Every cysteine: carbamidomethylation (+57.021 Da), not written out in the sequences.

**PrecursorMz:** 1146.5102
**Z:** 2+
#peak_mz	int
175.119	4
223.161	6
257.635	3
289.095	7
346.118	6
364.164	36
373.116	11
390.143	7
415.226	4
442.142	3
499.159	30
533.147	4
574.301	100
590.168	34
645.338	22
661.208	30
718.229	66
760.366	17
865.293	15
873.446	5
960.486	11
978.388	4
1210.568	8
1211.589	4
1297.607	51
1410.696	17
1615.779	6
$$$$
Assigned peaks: y3 364.164, y5 574.301, y6 645.338, y7 760.366, y8 873.446, y9 960.486, y11 1210.568, y12 1297.607, y13 1410.696, b3 390.143, b3-NH3 373.116, b4-NH3 533.147, b5-NH3 590.168, b6-NH3 661.208, b7-NH3 718.229, b8-NH3 865.293, b9-NH3 978.388, internal QC 289.095, internal QCG 346.118
Proposed peptides: {"CTQCGAGFLSSYSLDAPICGK": "high, 99%"}
Mods: only the fixed ones; Precursor mass error: +1.6 ppm; Explained intensity: 88%; Cleavages seen: 10 of 20; Protein match: Uncharacterized protein (NVIE_022780, A0A060HIY4); Protein positions: 58-78; Organism: Nitrososphaera viennensis

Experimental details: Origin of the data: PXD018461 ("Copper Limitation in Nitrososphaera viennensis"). The sample was taken from Nitrososphaera viennensis EN76. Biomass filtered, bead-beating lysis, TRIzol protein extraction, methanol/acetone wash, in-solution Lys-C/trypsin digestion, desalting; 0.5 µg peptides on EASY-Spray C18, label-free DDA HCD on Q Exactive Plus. Sample details: strain: EN76; material: cells; treatment: copper limitation (TETA chelator); time: 13 days; extract: TRIzol protein extract. The digest was prepared with trypsin. The peptides were measured on Q Exactive Plus. The peak lists were processed by MaxQuant, which moves fragments of known charge to their 1+ m/z.